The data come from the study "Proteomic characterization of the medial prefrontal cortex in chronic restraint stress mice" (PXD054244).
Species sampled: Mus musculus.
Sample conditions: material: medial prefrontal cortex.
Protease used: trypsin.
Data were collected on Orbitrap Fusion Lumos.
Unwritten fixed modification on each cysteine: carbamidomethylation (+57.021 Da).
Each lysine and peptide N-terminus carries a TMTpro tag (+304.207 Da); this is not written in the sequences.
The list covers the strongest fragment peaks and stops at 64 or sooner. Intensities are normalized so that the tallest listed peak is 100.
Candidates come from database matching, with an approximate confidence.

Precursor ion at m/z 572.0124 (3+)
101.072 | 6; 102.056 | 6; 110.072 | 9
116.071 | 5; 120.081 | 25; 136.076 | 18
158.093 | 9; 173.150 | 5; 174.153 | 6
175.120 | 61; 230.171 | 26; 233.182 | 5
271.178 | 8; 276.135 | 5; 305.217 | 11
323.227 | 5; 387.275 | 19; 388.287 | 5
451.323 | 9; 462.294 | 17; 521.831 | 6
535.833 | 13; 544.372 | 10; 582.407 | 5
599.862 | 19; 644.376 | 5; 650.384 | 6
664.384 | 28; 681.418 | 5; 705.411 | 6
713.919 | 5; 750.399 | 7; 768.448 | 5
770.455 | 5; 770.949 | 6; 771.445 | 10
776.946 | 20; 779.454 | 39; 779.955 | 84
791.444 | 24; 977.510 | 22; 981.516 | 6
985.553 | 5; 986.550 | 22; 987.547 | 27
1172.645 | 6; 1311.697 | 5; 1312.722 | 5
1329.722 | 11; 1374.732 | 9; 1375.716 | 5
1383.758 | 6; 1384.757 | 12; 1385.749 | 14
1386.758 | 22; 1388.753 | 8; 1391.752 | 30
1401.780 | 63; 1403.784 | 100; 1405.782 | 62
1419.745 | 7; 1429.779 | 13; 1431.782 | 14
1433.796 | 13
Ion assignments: y(1)+ at 175.120, y(3)+ at 387.275, y(5)+ at 644.376, y(6)+ at 791.444, y(8)+ at 977.510, b(3)++ at 462.294, b(4)++ at 535.833, b(5)++ at 599.862, b(6)++ at 664.384, b(7)++ at 713.919, b(8)++ at 770.455, y(1)-NH3+ at 158.093, y(2)-NH3+ at 271.178, b(7)-NH3++ at 705.411, imm Q at 101.072, imm E at 102.056, imm F at 120.081, tag ion at 305.217
Rank 1: KGEFQEVLR - 99%
Modifications: only the fixed ones
Elemental formula: C65[13C]14H130N16[15N]4O21
Calculated mass: 1713.0070 Da
Share of listed intensity explained: 27%
Bonds covered: 7 of 8
Source protein: Transducin beta-like protein 2 (Tbl2, Q9R099)
Location: 259-267
Precursor neutral mass: 1713.015 Da
Stretches of unproven order: G2-E3